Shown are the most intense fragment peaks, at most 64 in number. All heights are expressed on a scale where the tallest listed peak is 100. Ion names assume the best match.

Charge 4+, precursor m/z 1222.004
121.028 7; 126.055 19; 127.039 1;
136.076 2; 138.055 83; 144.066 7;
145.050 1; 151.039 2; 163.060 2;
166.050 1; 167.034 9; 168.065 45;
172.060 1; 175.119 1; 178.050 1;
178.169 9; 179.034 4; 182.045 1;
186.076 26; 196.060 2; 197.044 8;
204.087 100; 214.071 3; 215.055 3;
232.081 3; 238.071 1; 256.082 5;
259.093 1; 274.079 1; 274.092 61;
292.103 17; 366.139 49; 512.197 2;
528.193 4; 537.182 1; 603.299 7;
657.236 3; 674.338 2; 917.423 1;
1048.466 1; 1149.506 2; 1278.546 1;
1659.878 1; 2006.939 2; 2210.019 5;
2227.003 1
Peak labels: [(603.299, "y5"), (674.338, "y6"), (917.423, "y8"), (1048.466, "y9"), (1149.506, "y10"), (1278.546, "y11"), (138.055, "HexNAc fragment oxonium"), (144.066, "HexNAc fragment oxonium"), (168.065, "HexNAc-2H2O oxonium"), (186.076, "HexNAc-H2O oxonium"), (204.087, "HexNAc oxonium"), (274.092, "NeuAc-H2O oxonium"), (292.103, "NeuAc oxonium"), (366.139, "HexHexNAc oxonium"), (512.197, "HexHexNAcFuc oxonium"), (528.193, "Hex2HexNAc oxonium"), (657.236, "HexHexNAcNeuAc oxonium"), (2006.939, "Y0"), (2210.019, "Y1"), (259.093, "EE internal")]
Peptide call: AVISMLNETMNEAPEETK plus an N-glycan near 2878 Da; its composition is open - strong
Precursor neutral mass: 4883.987 Da

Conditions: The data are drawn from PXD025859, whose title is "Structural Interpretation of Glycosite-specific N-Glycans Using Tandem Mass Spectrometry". The sample: organism: Mus musculus; material: brain; treatment: untreated; extract: C18 desalting, MAX then HILIC glycopeptide enrichment. The peptides come from proteins digested with trypsin. Instrument = Orbitrap Fusion Lumos; fragmentation = HCD.